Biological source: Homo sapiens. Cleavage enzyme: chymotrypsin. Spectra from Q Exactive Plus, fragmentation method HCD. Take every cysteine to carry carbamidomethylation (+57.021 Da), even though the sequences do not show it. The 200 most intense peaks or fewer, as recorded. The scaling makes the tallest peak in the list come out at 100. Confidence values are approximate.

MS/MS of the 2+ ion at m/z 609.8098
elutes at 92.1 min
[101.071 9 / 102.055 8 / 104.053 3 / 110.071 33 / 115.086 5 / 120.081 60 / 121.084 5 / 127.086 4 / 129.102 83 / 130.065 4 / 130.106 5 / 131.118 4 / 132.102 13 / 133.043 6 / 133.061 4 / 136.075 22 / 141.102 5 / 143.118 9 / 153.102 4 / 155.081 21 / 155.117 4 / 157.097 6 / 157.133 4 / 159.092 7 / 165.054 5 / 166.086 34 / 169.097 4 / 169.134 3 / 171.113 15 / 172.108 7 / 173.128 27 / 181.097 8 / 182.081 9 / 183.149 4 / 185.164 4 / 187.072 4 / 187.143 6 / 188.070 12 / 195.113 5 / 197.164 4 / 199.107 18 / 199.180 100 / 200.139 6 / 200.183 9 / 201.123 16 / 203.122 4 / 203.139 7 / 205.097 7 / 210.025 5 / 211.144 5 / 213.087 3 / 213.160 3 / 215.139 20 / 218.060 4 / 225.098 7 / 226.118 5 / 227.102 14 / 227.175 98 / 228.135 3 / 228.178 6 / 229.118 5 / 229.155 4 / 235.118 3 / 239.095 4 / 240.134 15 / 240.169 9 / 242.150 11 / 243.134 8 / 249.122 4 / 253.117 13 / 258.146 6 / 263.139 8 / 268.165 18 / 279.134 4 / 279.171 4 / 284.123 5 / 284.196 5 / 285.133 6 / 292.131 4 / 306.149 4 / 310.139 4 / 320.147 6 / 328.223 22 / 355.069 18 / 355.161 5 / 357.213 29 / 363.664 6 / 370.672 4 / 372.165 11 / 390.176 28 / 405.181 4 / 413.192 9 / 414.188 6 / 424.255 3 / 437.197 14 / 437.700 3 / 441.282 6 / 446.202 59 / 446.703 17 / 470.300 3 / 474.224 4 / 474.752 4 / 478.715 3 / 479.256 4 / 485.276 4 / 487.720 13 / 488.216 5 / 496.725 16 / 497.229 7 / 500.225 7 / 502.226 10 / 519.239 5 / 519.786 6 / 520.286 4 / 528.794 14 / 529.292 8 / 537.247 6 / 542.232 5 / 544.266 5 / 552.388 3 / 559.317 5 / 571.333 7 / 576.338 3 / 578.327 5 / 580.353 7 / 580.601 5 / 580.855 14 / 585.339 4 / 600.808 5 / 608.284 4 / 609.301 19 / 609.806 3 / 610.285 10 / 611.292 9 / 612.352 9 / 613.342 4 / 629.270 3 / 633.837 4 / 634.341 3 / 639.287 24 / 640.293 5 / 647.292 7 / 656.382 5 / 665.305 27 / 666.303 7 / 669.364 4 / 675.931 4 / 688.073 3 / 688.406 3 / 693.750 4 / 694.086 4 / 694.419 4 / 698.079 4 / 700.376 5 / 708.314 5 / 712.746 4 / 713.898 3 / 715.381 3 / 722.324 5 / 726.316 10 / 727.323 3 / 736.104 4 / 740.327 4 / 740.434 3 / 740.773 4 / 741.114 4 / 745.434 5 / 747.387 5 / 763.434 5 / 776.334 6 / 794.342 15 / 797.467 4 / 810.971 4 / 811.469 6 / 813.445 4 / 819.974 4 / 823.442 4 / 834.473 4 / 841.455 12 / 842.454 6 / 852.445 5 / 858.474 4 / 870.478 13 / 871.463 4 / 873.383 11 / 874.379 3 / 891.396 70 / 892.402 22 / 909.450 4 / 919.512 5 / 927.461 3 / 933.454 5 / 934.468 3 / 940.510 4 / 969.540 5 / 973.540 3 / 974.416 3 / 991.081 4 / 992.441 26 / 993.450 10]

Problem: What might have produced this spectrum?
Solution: LLTPEGAFHSF (prob. 0.99)

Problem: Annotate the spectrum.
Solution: imm E at 102.055; imm H at 110.071; imm F at 120.081; imm F 13C at 121.084; y(1) at 166.086; int TP-CO at 171.113; int TP-H2O at 181.097; int EG at 187.072; int LT-CO at 187.143; int TP at 199.107; a(2) at 199.180; a(2) 13C at 200.183; int LT at 215.139; int HS at 225.098; int PE at 227.102; b(2) at 227.175; b(2) 13C at 228.178; y(2) at 253.117; int PEG at 284.123; int FH at 285.133; b(3) at 328.223; int PEGA at 355.161; y(3)-H2O at 372.165; y(3) at 390.176; int GAFH at 413.192; y(8)-H2O++ at 437.197; y(8)-H2O++ 13C at 437.700; y(8)++ at 446.202; y(8)++ 13C at 446.703; b(9)-H2O++ at 474.752; y(9)-H2O++ at 487.720; y(9)++ at 496.725; y(9)++ 13C at 497.229; int PEGAF at 502.226; y(4)-H2O at 519.239; y(4) at 537.247; y(10)-H2O++ at 544.266; precursor-H2O++ at 600.808; precursor++ at 609.806; int PEGAFH at 639.287; int PEGAFH 13C at 640.293; y(6)-H2O at 647.292; y(6) at 665.305; y(6) 13C at 666.303; y(7)-H2O at 776.334; y(7) at 794.342; y(8)-H2O at 873.383; y(8)-H2O 13C at 874.379; y(8) at 891.396; y(8) 13C at 892.402; y(9) at 992.441; y(9) 13C at 993.450

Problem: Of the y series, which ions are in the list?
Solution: y1, y2, y3, y4, y6, y7, y8 and y9.

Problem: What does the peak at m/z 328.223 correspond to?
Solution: m/z 328.223 is due to b(3), that is, the first 3 residues (LLT), charge 1+.

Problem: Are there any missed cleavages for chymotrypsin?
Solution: Uncut after L1, L2 and F8; total 3.

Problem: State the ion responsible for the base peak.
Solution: Ion a(2) is the peak at m/z 199.180: the first 2 residues (LL), charge 1+, minus CO.